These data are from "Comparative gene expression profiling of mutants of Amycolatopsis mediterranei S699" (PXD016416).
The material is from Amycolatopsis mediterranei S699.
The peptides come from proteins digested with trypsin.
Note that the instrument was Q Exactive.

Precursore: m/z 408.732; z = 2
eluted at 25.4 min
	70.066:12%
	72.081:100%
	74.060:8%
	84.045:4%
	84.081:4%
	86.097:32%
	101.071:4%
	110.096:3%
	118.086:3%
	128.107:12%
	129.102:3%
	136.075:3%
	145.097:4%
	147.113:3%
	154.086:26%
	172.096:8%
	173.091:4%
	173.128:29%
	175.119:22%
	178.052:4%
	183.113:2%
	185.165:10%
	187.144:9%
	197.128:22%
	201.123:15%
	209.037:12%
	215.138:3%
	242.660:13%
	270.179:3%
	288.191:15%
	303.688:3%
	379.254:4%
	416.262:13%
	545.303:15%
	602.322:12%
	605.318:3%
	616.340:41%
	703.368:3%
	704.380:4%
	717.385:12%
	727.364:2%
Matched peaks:
| m/z | ion |
|---|---|
| 72.081 | imm. V |
| 74.060 | imm. T |
| 84.045 | imm. E-H2O |
| 86.097 | imm. L/I |
| 101.071 | imm. Q |
| 145.097 | int. TA-CO |
| 173.091 | int. TA |
| 173.128 | a2 |
| 175.119 | y1 |
| 183.113 | b2-H2O |
| 201.123 | b2 |
| 416.262 | y3 |
| 545.303 | y4 |
| 616.340 | y5 |
| 717.385 | y6 |
Call: VTAEQLR, probability 98%
Modifications: none
Formula: C34H61N11O12
Intensity explained: 61%
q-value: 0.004
Organism: Amycolatopsis mediterranei
Precursor neutral mass: 815.449 Da
Residues whose order the peaks leave open: Q5-L6